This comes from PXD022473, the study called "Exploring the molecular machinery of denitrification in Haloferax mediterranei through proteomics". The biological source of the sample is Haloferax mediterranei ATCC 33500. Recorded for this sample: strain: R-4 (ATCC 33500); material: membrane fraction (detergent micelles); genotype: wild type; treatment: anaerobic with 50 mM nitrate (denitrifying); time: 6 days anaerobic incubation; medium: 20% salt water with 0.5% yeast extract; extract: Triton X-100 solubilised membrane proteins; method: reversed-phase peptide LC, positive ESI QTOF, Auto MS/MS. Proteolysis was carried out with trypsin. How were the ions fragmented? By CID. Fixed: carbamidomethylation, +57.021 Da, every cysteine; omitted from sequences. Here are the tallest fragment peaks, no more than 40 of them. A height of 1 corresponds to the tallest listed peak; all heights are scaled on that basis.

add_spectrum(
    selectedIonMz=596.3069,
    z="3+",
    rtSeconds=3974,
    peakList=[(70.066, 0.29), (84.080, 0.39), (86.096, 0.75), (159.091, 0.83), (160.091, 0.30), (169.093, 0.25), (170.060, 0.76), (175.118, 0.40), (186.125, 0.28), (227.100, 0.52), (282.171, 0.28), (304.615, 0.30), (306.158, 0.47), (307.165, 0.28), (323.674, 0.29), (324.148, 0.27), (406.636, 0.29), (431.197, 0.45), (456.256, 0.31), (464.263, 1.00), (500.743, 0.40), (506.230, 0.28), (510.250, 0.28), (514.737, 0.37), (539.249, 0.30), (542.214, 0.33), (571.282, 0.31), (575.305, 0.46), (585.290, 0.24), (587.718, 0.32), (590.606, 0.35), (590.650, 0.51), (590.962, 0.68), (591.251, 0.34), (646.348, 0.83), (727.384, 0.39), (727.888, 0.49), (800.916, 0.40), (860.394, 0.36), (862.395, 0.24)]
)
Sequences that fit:
* WFGKDPEPALASGLGGGK 90%
Mods: none | Chemical formula: C82H123N21O24 | Precursor error: -3.4 ppm | Order not shown by the fragments: G3-E7, P8-A9, S12-K18
Ion assignments:
| m/z | ion |
|---|---|
| 464.263 | y11 2+ |
| 646.348 | y8 |
| 159.091 | imm W |
| 86.096 | imm L/I |
| 227.100 | internal PE |
| 727.888 | y16 2+ iso1 |
| 306.158 | a2 |
| 575.305 | y7 |
| 800.916 | y17 2+ |
| 84.080 | imm K-NH3 |
| 727.384 | y16 2+ |
| 514.737 | b9 2+ |
| 860.394 | b7 |
| 571.282 | b10 2+ |
| 323.674 | y8 2+ |
| 70.066 | imm P |
| 506.230 | b9-NH3 2+ |